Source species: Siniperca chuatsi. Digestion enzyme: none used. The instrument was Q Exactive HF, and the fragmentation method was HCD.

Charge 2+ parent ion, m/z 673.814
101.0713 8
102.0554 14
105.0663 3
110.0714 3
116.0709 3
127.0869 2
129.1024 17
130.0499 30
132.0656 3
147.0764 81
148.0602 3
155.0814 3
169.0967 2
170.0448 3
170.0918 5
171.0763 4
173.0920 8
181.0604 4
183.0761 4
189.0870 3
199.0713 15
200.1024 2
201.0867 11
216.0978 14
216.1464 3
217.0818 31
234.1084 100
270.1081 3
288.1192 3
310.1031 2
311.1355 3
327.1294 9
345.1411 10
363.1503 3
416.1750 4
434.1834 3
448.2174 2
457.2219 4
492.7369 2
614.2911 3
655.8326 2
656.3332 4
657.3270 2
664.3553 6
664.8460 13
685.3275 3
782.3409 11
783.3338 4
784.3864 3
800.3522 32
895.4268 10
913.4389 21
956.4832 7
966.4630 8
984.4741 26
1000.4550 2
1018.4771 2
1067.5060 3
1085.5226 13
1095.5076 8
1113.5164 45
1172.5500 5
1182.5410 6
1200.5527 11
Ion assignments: y1 (147.0764), y2 (234.1084), y3 (363.1503), y4 (434.1834), y9 (1018.4771), b2 (201.0867), b5 (614.2911), b6 (685.3275), b7 (800.3522), b8 (913.4389), b8^2 (457.2219), b9 (984.4741), b9^2 (492.7369), b10 (1113.5164), b11 (1200.5527), y1-NH3 (130.0499), y2-H2O (216.0978), y2-NH3 (217.0818), y3-H2O (345.1411), y4-H2O (416.1750), b2-H2O (183.0761), b3-H2O (311.1355), b7-H2O (782.3409), b7-NH3 (783.3338), b8-H2O (895.4268), b8-H2O^2 (448.2174), b9-H2O (966.4630), b10-H2O (1095.5076), b11-H2O (1182.5410), a1 (102.0554), a2 (173.0920), a6 (657.3270), a9 (956.4832), a10 (1085.5226), a11 (1172.5500), int AQ (200.1024), int AES-H2O (270.1081), int AES (288.1192), immonium Q (101.0713)
Best match: EAQERADIAESQ (confident)
Mods: none
Elemental formula: C53H87N17O24
Theoretical neutral mass: 1345.6110 Da
Bond coverage: 9 of 11
Order not fixed by the main ion series: E1-A2, E4-R5